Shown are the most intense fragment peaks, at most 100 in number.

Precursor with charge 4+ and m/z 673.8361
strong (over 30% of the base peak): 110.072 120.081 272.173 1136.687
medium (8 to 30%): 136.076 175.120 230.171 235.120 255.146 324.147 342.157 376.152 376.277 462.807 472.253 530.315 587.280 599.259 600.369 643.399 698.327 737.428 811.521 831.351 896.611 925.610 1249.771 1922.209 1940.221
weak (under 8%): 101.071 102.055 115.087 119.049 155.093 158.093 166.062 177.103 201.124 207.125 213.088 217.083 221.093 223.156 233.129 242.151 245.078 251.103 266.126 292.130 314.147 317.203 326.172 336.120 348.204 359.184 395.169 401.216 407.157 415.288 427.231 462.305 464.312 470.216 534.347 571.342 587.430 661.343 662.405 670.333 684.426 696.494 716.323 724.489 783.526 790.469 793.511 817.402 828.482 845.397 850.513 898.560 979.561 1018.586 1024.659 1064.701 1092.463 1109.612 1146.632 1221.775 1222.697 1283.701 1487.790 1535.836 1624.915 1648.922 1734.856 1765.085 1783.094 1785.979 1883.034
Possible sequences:
- GFHQEVFLGK[TMT6plex]DLGGFDEDAEPR [0.99]
Modifications: a TMT 6/10/11-plex tag on K10 | Error: +0.8 ppm | Organism: Homo sapiens | Observed mass: 2691.315 Da
Labelled peaks: Q immonium at 101.071, E immonium at 102.055, H immonium at 110.072, F immonium at 120.081, y1-17 at 158.093, y1 at 175.120, a2 at 177.103, intact tag at 230.171, y2-17 at 255.146, y2 at 272.173, b3-18 at 324.147, b3 at 342.157, internal HQE at 395.169, y3 at 401.216, b4 at 470.216, y4 at 472.253, internal GK[TMT6plex]D at 530.315, y5 at 587.280, b5 at 599.259, internal LGK[TMT6plex]D at 643.399, a6 at 670.333, b6 at 698.327, y6 at 716.323, a7 at 817.402, y7 at 831.351, b7 at 845.397, y10 at 1092.463, b11 at 1487.790, y14 at 1734.856

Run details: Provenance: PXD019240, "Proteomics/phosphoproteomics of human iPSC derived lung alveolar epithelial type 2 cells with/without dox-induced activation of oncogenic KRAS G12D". This sample is of Homo sapiens origin. Experimental condition: strain: iPSC line with NKX2-1 GFP and SFTPC tdTomato reporters; material: iPSC-derived alveolar epithelial type 2 cells; genotype: doxycycline-inducible KRAS G12D in AAVS1; extract: whole proteome; tmt mix: doxycycline vs vehicle. Protease used: trypsin. Data were collected on Q Exactive HF-X. Peaks come from MaxQuant's processed lists, in which most multiply charged fragments are given as 1+.